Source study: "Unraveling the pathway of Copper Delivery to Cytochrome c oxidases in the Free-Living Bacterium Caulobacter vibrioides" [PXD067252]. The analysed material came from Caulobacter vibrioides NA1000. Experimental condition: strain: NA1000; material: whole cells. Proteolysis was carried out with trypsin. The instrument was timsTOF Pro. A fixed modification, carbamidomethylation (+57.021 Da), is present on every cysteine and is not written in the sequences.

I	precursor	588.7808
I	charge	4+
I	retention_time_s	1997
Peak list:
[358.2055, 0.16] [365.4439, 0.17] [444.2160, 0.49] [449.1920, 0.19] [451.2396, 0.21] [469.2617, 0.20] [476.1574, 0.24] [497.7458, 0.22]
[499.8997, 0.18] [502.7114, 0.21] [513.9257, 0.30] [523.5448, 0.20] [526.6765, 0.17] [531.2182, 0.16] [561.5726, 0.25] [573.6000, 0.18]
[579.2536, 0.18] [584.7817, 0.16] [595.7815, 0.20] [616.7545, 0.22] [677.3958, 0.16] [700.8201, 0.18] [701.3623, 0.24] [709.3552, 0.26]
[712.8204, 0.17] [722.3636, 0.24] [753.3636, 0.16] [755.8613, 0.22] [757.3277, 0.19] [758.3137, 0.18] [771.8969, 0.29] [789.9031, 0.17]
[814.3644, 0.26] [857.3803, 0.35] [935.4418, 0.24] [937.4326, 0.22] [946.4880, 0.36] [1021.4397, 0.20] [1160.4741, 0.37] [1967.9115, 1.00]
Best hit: GGGLTPGVSLHFAHCCSAVPGDR
Certainty: tentative
Not ruled out: none in contention
Neutral mass: 2351.094 Da
Interpreted peaks: {"444.22": "y4+", "701.36": "y7+", "757.33": "y13++", "857.38": "y15++", "935.44": "y17++"}